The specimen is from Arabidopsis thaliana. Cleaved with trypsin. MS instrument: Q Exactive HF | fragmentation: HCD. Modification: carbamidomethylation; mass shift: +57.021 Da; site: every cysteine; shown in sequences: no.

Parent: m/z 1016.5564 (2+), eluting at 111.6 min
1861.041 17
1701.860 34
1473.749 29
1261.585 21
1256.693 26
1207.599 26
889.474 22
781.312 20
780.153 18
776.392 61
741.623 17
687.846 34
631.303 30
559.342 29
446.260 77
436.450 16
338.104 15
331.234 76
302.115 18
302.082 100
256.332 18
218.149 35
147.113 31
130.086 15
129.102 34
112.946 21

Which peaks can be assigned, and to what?
147.113,y1
218.149,y2
331.234,y3
446.260,y4
559.342,y5
1256.693,y11
776.392,b6
889.474,b7
631.303,b10 2+
687.846,b11 2+
1473.749,b12
1701.860,b14
129.102,y1-H2O
130.086,y1-NH3

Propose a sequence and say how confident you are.
RVEIYDLEENLVIDLAK
How sure: confident
Not ruled out: n/a